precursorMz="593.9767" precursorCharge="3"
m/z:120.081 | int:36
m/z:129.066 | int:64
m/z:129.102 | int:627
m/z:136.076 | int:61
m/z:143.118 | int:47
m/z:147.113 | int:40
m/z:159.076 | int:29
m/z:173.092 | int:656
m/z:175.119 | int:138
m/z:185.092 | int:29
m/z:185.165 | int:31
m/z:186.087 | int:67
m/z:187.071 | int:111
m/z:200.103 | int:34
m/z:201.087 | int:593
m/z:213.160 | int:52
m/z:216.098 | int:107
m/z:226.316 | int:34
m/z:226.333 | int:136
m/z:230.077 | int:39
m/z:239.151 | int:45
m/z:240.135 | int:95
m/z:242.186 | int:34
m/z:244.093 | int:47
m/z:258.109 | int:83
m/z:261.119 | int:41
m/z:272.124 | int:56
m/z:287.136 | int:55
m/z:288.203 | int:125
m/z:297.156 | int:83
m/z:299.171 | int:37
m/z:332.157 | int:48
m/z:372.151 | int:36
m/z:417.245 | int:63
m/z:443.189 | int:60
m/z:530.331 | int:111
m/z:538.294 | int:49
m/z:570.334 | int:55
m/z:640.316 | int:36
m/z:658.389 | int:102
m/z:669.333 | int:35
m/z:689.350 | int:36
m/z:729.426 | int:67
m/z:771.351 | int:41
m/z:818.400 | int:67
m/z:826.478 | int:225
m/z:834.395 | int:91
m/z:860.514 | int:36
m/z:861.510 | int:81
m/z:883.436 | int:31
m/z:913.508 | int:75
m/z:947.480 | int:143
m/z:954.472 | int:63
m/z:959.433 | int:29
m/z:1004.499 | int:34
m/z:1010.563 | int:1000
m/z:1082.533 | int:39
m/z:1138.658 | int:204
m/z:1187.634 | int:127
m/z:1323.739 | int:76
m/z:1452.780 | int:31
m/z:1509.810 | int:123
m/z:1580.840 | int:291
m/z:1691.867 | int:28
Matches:
1. SQAVQALQATNHNLER (0.90)
Mods: none
Monoisotopic mass: 1778.9024 Da
Mass error: +3.3 ppm
Bond coverage: 7 of 15
Protein: Ubiquitin carboxyl-terminal hydrolase (Usp13, A0ABK0M4U5)
Location: 739-754
Measured neutral mass: 1778.908 Da
Stretches of unproven order: S1-Q2, V4-L7, T10-N13, L14-E15
Ions assigned:
- y1, 175.12
- b2, 216.10
- y3, 417.25
- y8, 954.47
- b3, 287.14
- y9, 1082.53
- y12-17^2, 689.35
- y7, 883.44

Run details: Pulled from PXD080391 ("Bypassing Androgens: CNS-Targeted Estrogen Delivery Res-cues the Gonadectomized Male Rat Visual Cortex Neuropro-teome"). Species sampled: Rattus norvegicus. Experimental condition: strain: Brown Norway; material: visual cortex. Digestion protease: trypsin. These spectra were measured on Orbitrap Exploris 480.